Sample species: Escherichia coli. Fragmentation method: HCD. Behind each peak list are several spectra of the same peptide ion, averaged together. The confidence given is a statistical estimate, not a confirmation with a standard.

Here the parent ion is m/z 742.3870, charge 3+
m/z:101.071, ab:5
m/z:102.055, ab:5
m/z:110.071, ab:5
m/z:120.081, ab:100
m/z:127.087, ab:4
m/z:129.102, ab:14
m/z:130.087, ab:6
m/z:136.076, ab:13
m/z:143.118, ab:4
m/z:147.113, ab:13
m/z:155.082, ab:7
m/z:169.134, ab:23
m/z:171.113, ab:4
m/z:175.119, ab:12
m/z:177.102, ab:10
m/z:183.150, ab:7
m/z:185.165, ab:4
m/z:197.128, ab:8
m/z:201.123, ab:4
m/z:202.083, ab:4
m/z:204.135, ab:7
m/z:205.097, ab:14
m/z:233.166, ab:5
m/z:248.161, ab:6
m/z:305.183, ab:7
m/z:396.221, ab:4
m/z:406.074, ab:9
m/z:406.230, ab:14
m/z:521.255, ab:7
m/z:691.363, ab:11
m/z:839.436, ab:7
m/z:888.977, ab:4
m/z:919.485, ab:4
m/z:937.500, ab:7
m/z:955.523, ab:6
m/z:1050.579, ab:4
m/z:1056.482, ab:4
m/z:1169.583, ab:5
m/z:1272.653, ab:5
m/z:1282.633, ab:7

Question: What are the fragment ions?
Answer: 147.113: y1, 248.161: y2, 305.183: y3, 406.230: y4, 521.255: y5, 691.363: y7, 919.485: y9, 1056.482: y10, 839.436: y16++, 888.977: y17++, 937.500: y18++, 205.097: b2, 129.102: y1-H2O, 130.087: y1-NH3, 177.102: a2, 127.087: int(GP-CO), 143.118: int(GI-CO), 155.082: int(GP), 169.134: int(PV-CO), 171.113: int(GI), 197.128: int(PV), 396.221: int(GPIQ), 101.071: Imm-Q, 102.055: Imm-E, 120.081: Imm-F

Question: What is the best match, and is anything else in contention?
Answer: FGFPVGPIQLLDEVGIDTGTK plus a sodium ion in place of a proton (+21.982 Da), site not determined (0.99)

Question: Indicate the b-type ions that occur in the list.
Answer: b2.

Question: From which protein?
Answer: Fatty acid oxidation complex subunit alpha (fadJ, P77399), residues 526 to 546.

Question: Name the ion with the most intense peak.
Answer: You are looking at Imm-F at m/z 120.081, which corresponds to the immonium ion of phenylalanine.

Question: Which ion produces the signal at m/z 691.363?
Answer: m/z 691.363, ion y7, the last 7 residues (GIDTGTK), charge 1+.